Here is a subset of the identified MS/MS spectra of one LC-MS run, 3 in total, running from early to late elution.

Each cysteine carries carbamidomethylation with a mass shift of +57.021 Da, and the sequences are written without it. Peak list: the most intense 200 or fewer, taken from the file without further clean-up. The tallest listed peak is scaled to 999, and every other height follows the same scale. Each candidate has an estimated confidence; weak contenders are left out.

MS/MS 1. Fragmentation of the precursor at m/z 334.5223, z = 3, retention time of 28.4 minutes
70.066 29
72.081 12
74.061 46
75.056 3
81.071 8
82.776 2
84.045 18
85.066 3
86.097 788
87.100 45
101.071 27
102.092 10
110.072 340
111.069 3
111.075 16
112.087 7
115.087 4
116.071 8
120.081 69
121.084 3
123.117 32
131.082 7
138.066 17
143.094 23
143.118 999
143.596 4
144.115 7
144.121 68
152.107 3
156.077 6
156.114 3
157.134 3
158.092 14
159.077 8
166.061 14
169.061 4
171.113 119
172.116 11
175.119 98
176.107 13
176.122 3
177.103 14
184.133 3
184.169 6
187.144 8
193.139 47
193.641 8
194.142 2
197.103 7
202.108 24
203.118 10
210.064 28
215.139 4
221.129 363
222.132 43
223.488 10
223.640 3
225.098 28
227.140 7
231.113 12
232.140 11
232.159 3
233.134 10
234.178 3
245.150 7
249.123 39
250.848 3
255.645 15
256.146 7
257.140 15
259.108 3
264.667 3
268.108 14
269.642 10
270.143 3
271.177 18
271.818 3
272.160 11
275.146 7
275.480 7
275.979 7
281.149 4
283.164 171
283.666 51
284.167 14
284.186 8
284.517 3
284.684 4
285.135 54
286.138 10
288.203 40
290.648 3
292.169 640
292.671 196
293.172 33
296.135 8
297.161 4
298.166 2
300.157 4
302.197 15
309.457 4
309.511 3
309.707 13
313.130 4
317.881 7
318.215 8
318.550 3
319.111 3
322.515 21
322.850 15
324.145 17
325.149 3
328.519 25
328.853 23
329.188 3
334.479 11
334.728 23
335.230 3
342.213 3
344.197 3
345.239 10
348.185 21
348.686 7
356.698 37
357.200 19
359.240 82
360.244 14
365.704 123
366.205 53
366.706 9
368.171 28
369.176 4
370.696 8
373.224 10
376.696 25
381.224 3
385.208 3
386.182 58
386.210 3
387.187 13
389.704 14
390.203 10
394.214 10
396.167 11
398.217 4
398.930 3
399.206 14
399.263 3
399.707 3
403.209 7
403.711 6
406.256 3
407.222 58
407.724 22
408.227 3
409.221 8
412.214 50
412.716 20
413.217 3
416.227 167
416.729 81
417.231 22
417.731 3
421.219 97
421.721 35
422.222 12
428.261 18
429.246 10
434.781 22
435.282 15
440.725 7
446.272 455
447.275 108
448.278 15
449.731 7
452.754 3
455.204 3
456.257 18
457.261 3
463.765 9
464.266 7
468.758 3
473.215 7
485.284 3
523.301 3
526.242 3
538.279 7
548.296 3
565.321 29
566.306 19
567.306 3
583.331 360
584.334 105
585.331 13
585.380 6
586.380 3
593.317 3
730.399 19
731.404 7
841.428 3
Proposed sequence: GLTFHSALR
ID confidence: firm
Competing matches: none
Chemical formula: C45H72N14O12; Protein's organism: Cupriavidus necator
Assigned peaks:
74.061  immonium T
86.097  immonium L/I
87.100  immonium L/I isotope
110.072  immonium H
111.075  immonium H isotope
112.087  immonium R-NH3
120.081  immonium F
121.084  immonium F isotope
131.082  SA-CO internal
143.118  a2
144.121  a2 isotope
158.092  y1-NH3
159.077  SA internal
171.113  b2
172.116  b2 isotope
175.119  y1
176.122  y1 isotope
187.144  LT-CO internal
197.103  HS-CO internal
215.139  LT internal
221.129  TF-CO internal
222.132  TF-CO internal isotope
223.640  y4++
225.098  HS internal
231.113  TF-H2O internal
249.123  TF internal
257.140  FH-CO internal
269.642  b5-H2O++
270.143  b5-H2O++ isotope
271.177  y2-NH3
272.160  b3
283.164  y5-H2O++
283.666  y5-H2O++ isotope
284.167  y5-H2O++ 2nd isotope
285.135  FH internal
286.138  FH internal isotope
288.203  y2
292.169  y5++
292.671  y5++ isotope
293.172  y5++ 2nd isotope
296.135  HSA internal
328.519  parent-H2O+++
328.853  parent-H2O+++ isotope
329.188  parent-H2O+++ 2nd isotope
342.213  y3-NH3
356.698  y6-H2O++
357.200  y6-H2O++ isotope
359.240  y3
360.244  y3 isotope
365.704  y6++
366.205  y6++ isotope
366.706  y6++ 2nd isotope
368.171  TFH-H2O internal
369.176  TFH-H2O internal isotope
386.182  TFH internal
387.187  TFH internal isotope
407.222  y7-H2O++
407.724  y7-H2O++ isotope
408.227  y7-H2O++ 2nd isotope
409.221  HSAL internal
416.227  y7++
416.729  y7++ isotope
417.231  y7++ 2nd isotope
417.731  y7++ 3rd isotope
428.261  y4-H2O
429.246  y4-NH3
446.272  y4
447.275  y4 isotope
448.278  y4 2nd isotope
463.765  y8-H2O++
464.266  y8-H2O++ isotope
473.215  TFHS internal
538.279  b5-H2O
565.321  y5-H2O
566.306  y5-NH3
567.306  y5-NH3 isotope
583.331  y5
584.334  y5 isotope
730.399  y6
731.404  y6 isotope

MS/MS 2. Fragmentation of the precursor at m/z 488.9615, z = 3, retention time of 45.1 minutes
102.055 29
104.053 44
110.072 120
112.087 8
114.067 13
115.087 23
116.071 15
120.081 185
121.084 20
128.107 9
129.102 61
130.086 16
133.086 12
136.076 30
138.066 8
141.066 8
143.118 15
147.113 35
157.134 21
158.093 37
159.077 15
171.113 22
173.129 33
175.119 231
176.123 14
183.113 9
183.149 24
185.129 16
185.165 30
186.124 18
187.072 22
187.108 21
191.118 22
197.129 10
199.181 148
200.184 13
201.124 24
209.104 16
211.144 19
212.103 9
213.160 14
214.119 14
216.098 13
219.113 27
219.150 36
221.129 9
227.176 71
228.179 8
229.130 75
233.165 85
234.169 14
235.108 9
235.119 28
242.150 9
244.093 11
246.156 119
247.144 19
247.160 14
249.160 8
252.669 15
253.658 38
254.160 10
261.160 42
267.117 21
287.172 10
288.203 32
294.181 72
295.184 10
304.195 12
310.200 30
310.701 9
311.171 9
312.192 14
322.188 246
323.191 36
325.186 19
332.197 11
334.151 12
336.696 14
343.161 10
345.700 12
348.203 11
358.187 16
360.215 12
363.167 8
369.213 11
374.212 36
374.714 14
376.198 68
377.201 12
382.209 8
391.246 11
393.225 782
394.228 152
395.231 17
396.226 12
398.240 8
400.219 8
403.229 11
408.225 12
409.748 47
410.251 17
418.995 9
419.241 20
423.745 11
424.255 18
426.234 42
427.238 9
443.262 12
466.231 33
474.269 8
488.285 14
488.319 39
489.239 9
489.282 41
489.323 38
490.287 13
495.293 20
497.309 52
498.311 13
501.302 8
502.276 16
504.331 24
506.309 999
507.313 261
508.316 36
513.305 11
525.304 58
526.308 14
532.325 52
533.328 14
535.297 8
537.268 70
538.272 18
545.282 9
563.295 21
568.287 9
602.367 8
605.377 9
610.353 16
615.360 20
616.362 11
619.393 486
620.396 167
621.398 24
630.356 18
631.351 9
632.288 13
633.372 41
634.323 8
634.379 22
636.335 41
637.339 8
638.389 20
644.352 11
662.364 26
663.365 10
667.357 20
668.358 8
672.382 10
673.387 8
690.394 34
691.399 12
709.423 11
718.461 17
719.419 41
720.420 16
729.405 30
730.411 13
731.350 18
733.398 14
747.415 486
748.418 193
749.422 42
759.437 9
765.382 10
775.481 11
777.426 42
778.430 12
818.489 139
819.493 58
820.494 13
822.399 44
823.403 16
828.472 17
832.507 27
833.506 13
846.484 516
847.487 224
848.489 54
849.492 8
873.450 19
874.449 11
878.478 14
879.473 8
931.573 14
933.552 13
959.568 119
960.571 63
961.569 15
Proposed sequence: IAHPLTGGVILFAR
ID confidence: firm
Competing matches: none
Chemical formula: C69H113N19O16; Protein's organism: Cupriavidus necator
Assigned peaks:
110.072  immonium H
112.087  immonium R-NH3
120.081  immonium F
121.084  immonium F isotope
141.066  TG-H2O internal
157.134  a2
158.093  y1-NH3
159.077  TG internal
175.119  y1
176.123  y1 isotope
183.149  PL-CO internal
185.129  b2
185.165  VI-CO internal
191.118  FA-CO internal
199.181  IL-CO internal
200.184  IL-CO internal isotope
209.104  AH internal
211.144  PL internal
213.160  VI internal
214.119  GGV internal
216.098  TGG internal
219.113  FA internal
227.176  IL internal
228.179  IL internal isotope
229.130  y2-NH3
233.165  LF-CO internal
234.169  LF-CO internal isotope
235.119  HP internal
246.156  y2
247.160  y2 isotope
253.658  y4++
254.160  y4++ isotope
261.160  LF internal
310.200  y5++
310.701  y5++ isotope
312.192  PLT internal
322.188  b3
323.191  b3 isotope
332.197  LFA internal
336.696  b7-H2O++
345.700  b7++
348.203  HPL internal
369.213  PLTG internal
374.212  b8++
374.714  b8++ isotope
376.198  y3-NH3
377.201  y3-NH3 isotope
391.246  a4
393.225  y3
394.228  y3 isotope
395.231  y3 2nd isotope
419.241  b4
423.745  b9++
426.234  PLTGG internal
427.238  PLTGG internal isotope
504.331  a5
506.309  y4
507.313  y4 isotope
508.316  y4 2nd isotope
525.304  PLTGGV internal
526.308  PLTGGV internal isotope
532.325  b5
533.328  b5 isotope
602.367  y5-NH3
605.377  a6
615.360  b6-H2O
616.362  b6-H2O isotope
619.393  y5
620.396  y5 isotope
621.398  y5 2nd isotope
633.372  b6
634.379  b6 isotope
672.382  b7-H2O
673.387  b7-H2O isotope
690.394  b7
691.399  b7 isotope
718.461  y6
719.419  a8
720.420  a8 isotope
729.405  b8-H2O
730.411  b8-H2O isotope
747.415  b8
748.418  b8 isotope
749.422  b8 2nd isotope
775.481  y7
818.489  a9
819.493  a9 isotope
820.494  a9 2nd isotope
828.472  b9-H2O
832.507  y8
833.506  y8 isotope
846.484  b9
847.487  b9 isotope
848.489  b9 2nd isotope
849.492  b9 3rd isotope
931.573  a10
933.552  y9
959.568  b10
960.571  b10 isotope
961.569  b10 2nd isotope
Likely co-fragmented peptide: LGATVAMGEVAGDFK, charge 3, m/z 489.25; its peaks: y1 147.113, b2 171.113, b3 242.150, y2 294.181, y4 466.231, b6 513.305, y5 537.268, y6 636.335, y7 765.382, y8 822.399

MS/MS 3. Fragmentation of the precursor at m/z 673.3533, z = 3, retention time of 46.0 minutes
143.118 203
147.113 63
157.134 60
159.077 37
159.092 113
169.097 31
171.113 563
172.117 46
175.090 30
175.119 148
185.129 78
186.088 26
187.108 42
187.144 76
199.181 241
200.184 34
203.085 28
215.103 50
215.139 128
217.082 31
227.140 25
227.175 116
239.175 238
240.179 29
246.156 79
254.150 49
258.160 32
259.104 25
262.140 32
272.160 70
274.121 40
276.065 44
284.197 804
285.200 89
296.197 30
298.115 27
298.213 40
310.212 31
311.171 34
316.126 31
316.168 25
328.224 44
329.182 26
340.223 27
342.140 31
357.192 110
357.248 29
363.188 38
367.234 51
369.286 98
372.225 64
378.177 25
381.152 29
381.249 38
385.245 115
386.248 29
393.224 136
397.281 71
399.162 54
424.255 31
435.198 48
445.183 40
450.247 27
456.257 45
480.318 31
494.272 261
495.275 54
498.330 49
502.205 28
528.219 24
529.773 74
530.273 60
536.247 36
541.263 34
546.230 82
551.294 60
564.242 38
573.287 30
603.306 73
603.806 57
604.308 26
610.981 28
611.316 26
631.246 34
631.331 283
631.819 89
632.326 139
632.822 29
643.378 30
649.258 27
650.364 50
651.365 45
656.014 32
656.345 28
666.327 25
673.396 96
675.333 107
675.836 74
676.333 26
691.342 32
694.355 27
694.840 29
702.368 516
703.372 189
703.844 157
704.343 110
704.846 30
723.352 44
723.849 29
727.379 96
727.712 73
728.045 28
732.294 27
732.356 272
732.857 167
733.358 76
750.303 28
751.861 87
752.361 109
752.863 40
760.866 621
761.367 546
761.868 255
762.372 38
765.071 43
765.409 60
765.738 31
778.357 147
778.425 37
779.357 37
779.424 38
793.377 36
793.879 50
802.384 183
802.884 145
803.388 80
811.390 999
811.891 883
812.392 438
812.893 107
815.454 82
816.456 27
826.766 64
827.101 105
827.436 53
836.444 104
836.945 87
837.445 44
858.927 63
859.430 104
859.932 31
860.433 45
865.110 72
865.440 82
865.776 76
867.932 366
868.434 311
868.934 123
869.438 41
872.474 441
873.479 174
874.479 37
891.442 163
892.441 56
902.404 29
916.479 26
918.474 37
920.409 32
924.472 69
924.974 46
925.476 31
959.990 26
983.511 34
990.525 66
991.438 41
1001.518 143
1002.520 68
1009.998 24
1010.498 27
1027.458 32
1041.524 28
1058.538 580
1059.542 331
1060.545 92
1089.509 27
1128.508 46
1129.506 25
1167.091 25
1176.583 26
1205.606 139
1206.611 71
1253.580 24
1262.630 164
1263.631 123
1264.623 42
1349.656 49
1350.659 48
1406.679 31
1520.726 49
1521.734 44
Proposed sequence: VAIITGGGSGFGEGIAHTFAR
ID confidence: firm
Competing matches: none
Chemical formula: C90H140N26O27; Protein's organism: Cupriavidus necator
Assigned peaks:
143.118  a2
157.134  AI-CO internal
159.077  TG internal
171.113  b2
172.117  b2 isotope
175.119  y1
185.129  AI internal
187.144  IT-CO internal
199.181  II-CO internal
200.184  II-CO internal isotope
215.139  IT internal
227.175  II internal
246.156  y2
254.150  ITG-H2O internal
259.104  GGGS internal
272.160  ITG internal
284.197  b3
285.200  b3 isotope
298.213  AII internal
310.212  IIT-H2O internal
316.168  y5++
328.224  IIT internal
329.182  ITGG internal
369.286  a4
385.245  IITG internal
386.248  IITG internal isotope
393.224  y3
397.281  b4
480.318  b5-H2O
494.272  y4
495.275  y4 isotope
498.330  b5
529.773  y10++
530.273  y10++ isotope
603.306  y11++
603.806  y11++ isotope
604.308  y11++ 2nd isotope
631.331  y5
631.819  y12++
666.327  y13-H2O++
675.333  y13++
675.836  y13++ isotope
676.333  y13++ 2nd isotope
694.840  y14-H2O++
702.368  y6
703.372  y6 isotope
703.844  y14++
704.343  y14++ isotope
704.846  y14++ 2nd isotope
723.352  y15-H2O++
723.849  y15-H2O++ isotope
732.356  y15++
732.857  y15++ isotope
733.358  y15++ 2nd isotope
751.861  y16-H2O++
752.361  y16-H2O++ isotope
752.863  y16-H2O++ 2nd isotope
760.866  y16++
761.367  y16++ isotope
761.868  y16++ 2nd isotope
762.372  y16++ 3rd isotope
802.384  y17-H2O++
802.884  y17-H2O++ isotope
803.388  y17-H2O++ 2nd isotope
811.390  y17++
811.891  y17++ isotope
812.392  y17++ 2nd isotope
812.893  y17++ 3rd isotope
815.454  y7
816.456  y7 isotope
858.927  y18-H2O++
859.430  y18-H2O++ isotope
859.932  y18-H2O++ 2nd isotope
860.433  y18-H2O++ 3rd isotope
867.932  y18++
868.434  y18++ isotope
868.934  y18++ 2nd isotope
869.438  y18++ 3rd isotope
872.474  y8
873.479  y8 isotope
874.479  y8 2nd isotope
924.472  y19++
924.974  y19++ isotope
925.476  y19++ 2nd isotope
959.990  y20++
983.511  y9-H2O
1001.518  y9
1002.520  y9 isotope
1058.538  y10
1059.542  y10 isotope
1060.545  y10 2nd isotope
1205.606  y11
1206.611  y11 isotope
1262.630  y12
1263.631  y12 isotope
1349.656  y13
1350.659  y13 isotope
1406.679  y14
1520.726  y16
1521.734  y16 isotope

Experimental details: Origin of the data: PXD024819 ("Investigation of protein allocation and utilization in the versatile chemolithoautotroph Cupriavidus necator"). The sample was obtained from Cupriavidus necator H16. The sample: strain: H16 (DSM 428); genome: GCA_000009285.2; material: whole cells; setting: chemostat steady state; medium: minimal medium, ammonium limitation (fructose carbon source); dilution rate: 0.25 per hour. Proteolysis was carried out with trypsin. Setup: Q Exactive HF, HCD.